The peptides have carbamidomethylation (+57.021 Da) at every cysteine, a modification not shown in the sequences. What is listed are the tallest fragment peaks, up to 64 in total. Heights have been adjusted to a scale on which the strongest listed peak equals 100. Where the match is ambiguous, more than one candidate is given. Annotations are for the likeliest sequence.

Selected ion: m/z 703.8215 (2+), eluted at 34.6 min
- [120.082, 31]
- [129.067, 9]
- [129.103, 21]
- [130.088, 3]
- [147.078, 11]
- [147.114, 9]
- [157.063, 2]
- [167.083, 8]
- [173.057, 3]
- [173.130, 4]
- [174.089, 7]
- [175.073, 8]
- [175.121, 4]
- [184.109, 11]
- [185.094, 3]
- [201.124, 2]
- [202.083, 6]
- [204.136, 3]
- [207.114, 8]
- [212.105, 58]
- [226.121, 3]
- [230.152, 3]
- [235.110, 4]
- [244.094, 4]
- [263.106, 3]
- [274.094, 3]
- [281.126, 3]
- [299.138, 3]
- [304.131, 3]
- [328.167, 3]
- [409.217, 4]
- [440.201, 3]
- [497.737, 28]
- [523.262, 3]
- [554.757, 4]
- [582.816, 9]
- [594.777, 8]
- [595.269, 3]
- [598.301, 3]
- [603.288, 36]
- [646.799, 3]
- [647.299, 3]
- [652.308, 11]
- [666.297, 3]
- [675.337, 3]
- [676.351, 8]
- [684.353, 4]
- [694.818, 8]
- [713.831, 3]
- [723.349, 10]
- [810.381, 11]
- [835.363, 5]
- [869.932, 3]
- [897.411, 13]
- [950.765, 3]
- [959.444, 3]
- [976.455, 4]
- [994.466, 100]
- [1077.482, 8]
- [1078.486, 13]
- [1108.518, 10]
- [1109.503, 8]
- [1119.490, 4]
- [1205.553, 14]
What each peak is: y9 at 994.47, int(PN) at 212.11, y11^2 at 603.29, immonium F at 120.08, y9^2 at 497.74, y11 at 1205.55, y8 at 897.41, y7 at 810.38, y5 at 652.31, int(PN-28) at 184.11, int(SS-28) at 147.08, y6 at 723.35, y10 at 1108.52, precursor-18^2 at 694.82, y11-17^2 at 594.78, int(SP-18) at 167.08, int(SS) at 175.07, int(SF-28) at 207.11, a2 at 174.09, b2 at 202.08, int(EN) at 244.09, y10^2 at 554.76, int(SF) at 235.11, y1 at 175.12, y9-18 at 976.46, y3 at 409.22, int(SP) at 185.09, y4 at 523.26, b7-18 at 666.30, y8-18^2 at 440.20, y12^2 M+1 at 647.30, b3 at 299.14, y12^2 at 646.80, b3-18 at 281.13, int(SS-18) at 157.06
Candidate: NSPNPSSAENSFR
Conf.: 0.99
PTMs: none
Molecular formula: C57H87N19O23
Theoretical neutral mass: 1405.6222 Da
Matched intensity: 75%
Protein match: GRAM domain-containing protein 2B (GRAMD2B, Q96HH9)
Residues whose order the peaks leave open: S11-F12

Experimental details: The sample analysed here came from Homo sapiens. Fragment ions were generated by HCD.